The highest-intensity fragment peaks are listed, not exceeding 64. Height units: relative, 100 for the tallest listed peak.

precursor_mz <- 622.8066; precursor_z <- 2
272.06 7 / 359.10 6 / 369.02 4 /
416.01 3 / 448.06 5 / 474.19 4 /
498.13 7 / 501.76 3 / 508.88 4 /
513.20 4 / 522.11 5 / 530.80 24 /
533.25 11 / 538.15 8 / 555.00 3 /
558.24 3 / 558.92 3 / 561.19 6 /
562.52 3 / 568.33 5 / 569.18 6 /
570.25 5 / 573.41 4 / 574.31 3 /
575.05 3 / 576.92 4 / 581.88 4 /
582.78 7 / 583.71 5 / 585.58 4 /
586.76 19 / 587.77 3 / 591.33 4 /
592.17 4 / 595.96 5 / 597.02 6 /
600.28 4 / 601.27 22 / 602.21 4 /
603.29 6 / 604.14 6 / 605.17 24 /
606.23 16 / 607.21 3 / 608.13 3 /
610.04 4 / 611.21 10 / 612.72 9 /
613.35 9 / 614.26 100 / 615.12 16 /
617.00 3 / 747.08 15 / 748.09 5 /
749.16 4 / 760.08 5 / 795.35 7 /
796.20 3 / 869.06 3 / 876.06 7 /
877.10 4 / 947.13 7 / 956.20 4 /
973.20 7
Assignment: ALLAEGNC(cam)GSPR [0.85] / ALIAEGNC(cam)GSPR [0.10]
PTMs: carbamidomethylation on C8
Calculated monoisotopic mass: 1243.5979 Da
Precursor error: +0.6 ppm
Backbone bonds with an ion: 8 of 11
Residues whose order the peaks leave open: A1-L2, N7-C8, P11-R12
Fragment assignments, taking the likeliest candidate: 272.06: y2; 359.10: y3; 369.02: b4; 416.01: y4; 498.13: b5; 530.80: y10++; 555.00: b6; 613.35: precursor-H2O++; 747.08: y7; 748.09: y7 isotope; 876.06: y8; 877.10: y8 isotope; 947.13: y9; 956.20: b10-NH3; 973.20: b10

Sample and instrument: The digestion used trypsin. Ion dissociation was performed by CID. Fragment masses are of low resolution, good to about 0.5 m/z.